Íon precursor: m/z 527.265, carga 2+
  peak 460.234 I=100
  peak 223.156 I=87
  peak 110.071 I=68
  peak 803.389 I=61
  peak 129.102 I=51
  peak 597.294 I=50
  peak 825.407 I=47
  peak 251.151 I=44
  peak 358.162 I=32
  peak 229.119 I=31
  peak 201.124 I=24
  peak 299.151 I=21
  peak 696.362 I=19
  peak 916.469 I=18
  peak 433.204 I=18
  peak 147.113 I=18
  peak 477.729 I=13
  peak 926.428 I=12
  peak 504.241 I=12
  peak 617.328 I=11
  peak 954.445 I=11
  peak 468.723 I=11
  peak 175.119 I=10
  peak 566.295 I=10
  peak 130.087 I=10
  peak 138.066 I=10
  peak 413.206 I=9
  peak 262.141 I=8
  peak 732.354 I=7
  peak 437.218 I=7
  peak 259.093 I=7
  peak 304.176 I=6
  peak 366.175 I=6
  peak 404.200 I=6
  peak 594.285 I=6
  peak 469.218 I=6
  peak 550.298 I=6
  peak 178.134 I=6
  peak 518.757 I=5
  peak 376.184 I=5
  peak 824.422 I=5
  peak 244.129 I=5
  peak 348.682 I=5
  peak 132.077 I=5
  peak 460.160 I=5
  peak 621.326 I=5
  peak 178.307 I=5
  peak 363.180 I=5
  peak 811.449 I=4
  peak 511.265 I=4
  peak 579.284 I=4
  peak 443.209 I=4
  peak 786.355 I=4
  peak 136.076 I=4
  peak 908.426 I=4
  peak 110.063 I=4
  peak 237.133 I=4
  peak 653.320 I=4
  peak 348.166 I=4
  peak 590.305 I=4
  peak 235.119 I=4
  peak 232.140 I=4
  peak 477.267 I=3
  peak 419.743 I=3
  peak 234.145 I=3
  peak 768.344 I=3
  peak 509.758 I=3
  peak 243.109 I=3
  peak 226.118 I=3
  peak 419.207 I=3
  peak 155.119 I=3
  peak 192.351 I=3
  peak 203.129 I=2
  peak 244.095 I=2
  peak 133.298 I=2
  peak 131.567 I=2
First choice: VEEVHPMGR
Estimated probability: 99%
Modified residues: none | Formula: C44H72N14O14S | Theoretical neutral mass: 1052.5073 Da | Intensity explained: 50% | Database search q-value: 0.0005 | Measured neutral mass: 1052.515 Da
Ion assignments: y1 at 175.119 | y2 at 232.140 | y3 at 363.180 | y4 at 460.234 | y5 at 597.294 | y5^2+ at 299.151 | y6 at 696.362 | y6^2+ at 348.682 | y7 at 825.407 | y7^2+ at 413.206 | y8 at 954.445 | y8^2+ at 477.729 | b2 at 229.119 | b3 at 358.162 | b5 at 594.285 | y4-NH3 at 443.209 | y7-H2O^2+ at 404.200 | y8-H2O^2+ at 468.723 | y8-NH3^2+ at 469.218 | a2 at 201.124 | a5 at 566.295 | HP internal at 235.119 | VH internal at 237.133 | EE internal at 259.093 | EVH-H2O internal at 348.166 | EVH internal at 366.175 | imm. H at 110.071

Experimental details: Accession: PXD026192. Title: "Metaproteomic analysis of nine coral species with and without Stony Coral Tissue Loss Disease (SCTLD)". Sample conditions: organism: Pseudodiploria clivosa; material: coral nubbin (tissue with skeleton). Protease: trypsin. Data acquired on Orbitrap Fusion Lumos.